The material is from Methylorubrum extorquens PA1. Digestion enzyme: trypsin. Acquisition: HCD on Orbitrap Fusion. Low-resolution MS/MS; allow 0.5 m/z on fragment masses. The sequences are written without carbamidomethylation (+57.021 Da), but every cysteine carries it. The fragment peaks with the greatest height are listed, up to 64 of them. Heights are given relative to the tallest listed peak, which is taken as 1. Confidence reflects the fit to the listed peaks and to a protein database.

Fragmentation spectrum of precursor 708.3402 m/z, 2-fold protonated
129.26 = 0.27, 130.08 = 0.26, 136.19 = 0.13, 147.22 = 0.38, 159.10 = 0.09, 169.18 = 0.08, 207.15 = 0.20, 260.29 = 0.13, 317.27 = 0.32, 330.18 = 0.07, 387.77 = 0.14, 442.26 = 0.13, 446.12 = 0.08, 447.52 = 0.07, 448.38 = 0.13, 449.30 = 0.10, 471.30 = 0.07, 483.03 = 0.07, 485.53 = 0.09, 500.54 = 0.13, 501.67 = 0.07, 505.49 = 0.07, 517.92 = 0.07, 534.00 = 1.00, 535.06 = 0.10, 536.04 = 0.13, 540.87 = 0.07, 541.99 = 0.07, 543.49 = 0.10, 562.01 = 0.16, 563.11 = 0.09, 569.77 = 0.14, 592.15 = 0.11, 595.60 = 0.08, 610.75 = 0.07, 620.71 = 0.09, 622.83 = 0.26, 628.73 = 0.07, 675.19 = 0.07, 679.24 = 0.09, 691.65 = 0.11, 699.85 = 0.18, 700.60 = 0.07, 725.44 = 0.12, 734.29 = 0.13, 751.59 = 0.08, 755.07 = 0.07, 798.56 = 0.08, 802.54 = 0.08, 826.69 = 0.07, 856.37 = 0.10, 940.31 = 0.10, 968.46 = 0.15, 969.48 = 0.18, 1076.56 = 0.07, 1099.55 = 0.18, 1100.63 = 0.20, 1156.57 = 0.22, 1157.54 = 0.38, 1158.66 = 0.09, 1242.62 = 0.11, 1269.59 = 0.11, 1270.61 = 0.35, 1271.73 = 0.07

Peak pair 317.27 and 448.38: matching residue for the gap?
With a residue mass of 131.04, methionine (M) matches the gap of 131.11.

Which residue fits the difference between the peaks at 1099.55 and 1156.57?
Gap 57.02: glycine (G), residue mass 57.02.

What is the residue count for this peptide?
Number of residues: 13.

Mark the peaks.
- 534.00: y10++
- 147.22: y1
- 317.27: y3
- 129.26: y1-H2O
- 1156.57: b11
- 207.15: a2
- 1099.55: b10
- 968.46: b9
- 448.38: y4
- 734.29: b7
- 260.29: y2
- 136.19: imm(Y)
- 1269.59: b12
- 505.49: y9++

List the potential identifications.
1. SFDGRGNYAMGLK: 0.99

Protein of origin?
Large ribosomal subunit protein uL5 (rplE, A0A1S1P4W9), residues 130 to 142.

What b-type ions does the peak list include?
b7, b9, b10, b11 and b12.

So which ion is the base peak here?
m/z 534.00, ion y10++, the last 10 residues (GRGNYAMGLK), charge 2+.